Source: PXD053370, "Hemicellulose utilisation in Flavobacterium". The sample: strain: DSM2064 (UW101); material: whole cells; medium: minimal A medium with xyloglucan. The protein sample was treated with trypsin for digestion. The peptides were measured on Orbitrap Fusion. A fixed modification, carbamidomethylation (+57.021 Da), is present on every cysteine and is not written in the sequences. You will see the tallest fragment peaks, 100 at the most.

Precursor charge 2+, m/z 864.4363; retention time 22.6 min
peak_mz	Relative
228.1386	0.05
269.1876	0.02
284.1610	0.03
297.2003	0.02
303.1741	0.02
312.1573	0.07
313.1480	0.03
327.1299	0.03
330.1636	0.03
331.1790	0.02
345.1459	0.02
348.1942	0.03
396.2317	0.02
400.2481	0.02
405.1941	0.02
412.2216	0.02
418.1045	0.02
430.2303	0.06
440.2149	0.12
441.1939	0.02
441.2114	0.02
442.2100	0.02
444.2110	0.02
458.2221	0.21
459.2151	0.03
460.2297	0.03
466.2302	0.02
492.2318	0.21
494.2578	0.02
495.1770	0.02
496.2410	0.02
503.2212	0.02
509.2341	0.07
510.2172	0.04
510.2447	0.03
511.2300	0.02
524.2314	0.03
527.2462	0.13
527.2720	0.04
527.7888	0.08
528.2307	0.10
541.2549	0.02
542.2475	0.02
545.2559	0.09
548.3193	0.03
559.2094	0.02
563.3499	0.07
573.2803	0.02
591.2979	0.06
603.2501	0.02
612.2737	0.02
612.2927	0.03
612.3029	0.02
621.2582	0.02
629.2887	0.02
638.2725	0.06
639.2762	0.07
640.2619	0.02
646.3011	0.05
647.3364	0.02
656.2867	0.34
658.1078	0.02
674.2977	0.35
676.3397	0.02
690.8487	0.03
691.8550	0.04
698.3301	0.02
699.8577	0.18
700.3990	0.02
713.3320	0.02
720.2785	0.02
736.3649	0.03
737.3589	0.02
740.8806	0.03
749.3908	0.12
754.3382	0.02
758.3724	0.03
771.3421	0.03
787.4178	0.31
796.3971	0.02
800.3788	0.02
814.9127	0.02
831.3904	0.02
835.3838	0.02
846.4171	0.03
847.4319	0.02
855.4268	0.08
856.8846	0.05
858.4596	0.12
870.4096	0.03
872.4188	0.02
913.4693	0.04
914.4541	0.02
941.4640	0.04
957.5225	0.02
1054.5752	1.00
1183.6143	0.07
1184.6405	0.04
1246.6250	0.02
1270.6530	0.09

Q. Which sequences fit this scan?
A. ETVQSEPVAPVVSEEK, 99%

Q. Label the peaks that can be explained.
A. y3 +EEK = 405.1941, y4 +S = 492.2318, y5 +V = 591.2979, y7 +PV = 787.4178, y8 +A = 858.4596, y9 +V = 957.5225, y10 +P = 1054.5752, y10^2+ = 527.7888, y11 +E = 1183.6143, y12 +S = 1270.6530, y13^2+ +Q = 699.8577, y14^2+ +V = 749.3908, b3 +ETV = 330.1636, b4 +Q = 458.2221, b5 +S = 545.2559, b6 +E = 674.2977, b7 +P = 771.3421, b8 +V = 870.4096, b9 +A = 941.4640, y5-H2O = 573.2803, y13-H2O^2+ = 690.8487, y14-NH3^2+ = 740.8806, b3-H2O = 312.1573, b4-H2O = 440.2149, b4-NH3 = 441.1939, b5-H2O = 527.2462, b5-NH3 = 528.2307, b6-H2O = 656.2867, a4 = 430.2303, a6 = 646.3011, parent-H2O^2+ = 855.4268, internal-VQSE = 444.2110, internal-PVAPVV = 563.3499

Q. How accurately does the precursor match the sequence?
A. That is an error of -2.6 ppm, since the calculated m/z is 864.4385.